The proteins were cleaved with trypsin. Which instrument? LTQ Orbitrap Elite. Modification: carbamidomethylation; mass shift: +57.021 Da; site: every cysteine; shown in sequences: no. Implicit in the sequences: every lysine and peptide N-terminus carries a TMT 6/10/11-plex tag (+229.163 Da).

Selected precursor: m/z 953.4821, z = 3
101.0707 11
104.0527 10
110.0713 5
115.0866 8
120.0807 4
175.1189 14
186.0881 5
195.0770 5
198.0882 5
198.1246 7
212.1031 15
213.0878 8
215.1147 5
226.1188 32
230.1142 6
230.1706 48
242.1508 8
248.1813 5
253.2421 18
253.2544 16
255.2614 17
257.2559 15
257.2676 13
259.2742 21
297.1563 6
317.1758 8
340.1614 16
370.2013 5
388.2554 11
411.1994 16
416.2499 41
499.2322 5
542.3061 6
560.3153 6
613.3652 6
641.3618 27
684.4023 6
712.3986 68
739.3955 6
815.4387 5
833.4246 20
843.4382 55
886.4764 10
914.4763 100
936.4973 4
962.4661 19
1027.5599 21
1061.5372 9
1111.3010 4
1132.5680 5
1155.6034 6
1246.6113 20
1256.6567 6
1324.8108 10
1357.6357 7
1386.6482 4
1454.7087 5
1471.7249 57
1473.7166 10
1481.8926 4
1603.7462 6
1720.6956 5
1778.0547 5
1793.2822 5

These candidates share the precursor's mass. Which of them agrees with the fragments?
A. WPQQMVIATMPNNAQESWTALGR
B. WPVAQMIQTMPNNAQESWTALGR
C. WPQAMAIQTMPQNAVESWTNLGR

C
Ion matches (b and y): 3 for A, 2 for B and 15 for C.

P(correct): 99%
Peak assignments: immonium Q at 101.0707; immonium M at 104.0527; y1 at 175.1189; int. NA at 186.0881; int. PQ-CO at 198.1246; int. QT-H2O at 212.1031; y2-NH3 at 215.1147; int. PQ at 226.1188; int. QT at 230.1142; tag ion at 230.1706; int. IQ at 242.1508; int. PQA at 297.1563; int. PQN at 340.1614; a1 at 388.2554; int. PQNA at 411.1994; b1 at 416.2499; int. PQAMA at 499.2322; y5-H2O at 542.3061; y5 at 560.3153; a3 at 613.3652; b3 at 641.3618; a4 at 684.4023; b4 at 712.3986; a5 at 815.4387; y7 at 833.4246; b5 at 843.4382; a6 at 886.4764; b6 at 914.4763; y8 at 962.4661; b7 at 1027.5599; y9 at 1061.5372; y10 at 1132.5680; y11 at 1246.6113; b9 at 1256.6567; y12-NH3 at 1357.6357; y13-NH3 at 1454.7087; y13 at 1471.7249